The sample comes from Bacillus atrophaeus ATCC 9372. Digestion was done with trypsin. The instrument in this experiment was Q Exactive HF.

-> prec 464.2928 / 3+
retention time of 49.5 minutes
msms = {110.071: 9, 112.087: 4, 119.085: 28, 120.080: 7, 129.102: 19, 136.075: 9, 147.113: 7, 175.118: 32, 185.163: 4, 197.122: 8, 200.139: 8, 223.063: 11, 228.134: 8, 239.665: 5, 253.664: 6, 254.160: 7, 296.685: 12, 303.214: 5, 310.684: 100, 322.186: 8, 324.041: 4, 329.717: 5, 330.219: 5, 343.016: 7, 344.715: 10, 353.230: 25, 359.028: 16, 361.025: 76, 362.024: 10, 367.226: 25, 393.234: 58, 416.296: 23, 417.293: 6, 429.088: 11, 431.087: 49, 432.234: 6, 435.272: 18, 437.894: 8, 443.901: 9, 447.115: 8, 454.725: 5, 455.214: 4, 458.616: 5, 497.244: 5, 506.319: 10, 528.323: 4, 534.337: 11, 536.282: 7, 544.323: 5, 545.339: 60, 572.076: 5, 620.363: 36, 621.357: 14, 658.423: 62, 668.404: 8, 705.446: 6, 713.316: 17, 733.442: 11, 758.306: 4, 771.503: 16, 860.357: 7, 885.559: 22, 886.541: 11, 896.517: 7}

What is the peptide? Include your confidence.
RVHINILEIKR, probability 99%

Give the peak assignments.
- 110.071: imm(H)
- 112.087: imm(R-NH3)
- 120.080: b2-NH3++
- 175.118: y1
- 197.122: b3++
- 200.139: y3-NH3++
- 228.134: internal-IN
- 253.664: b4++
- 303.214: y2
- 310.684: b5++
- 329.717: y5++
- 367.226: b6++
- 393.234: b3
- 416.296: y3
- 458.616: p-NH3+++
- 506.319: b4
- 528.323: y4-NH3
- 545.339: y4
- 620.363: b5
- 658.423: y5
- 705.446: a6
- 733.442: b6
- 771.503: y6
- 885.559: y7
Apparently also in the isolation window: RPQDTDM(ox)VIFR (3+), giving b2 254.160, y2 322.186, y3 435.272, b4 497.244, y4 534.337, b6 713.316, b7 860.357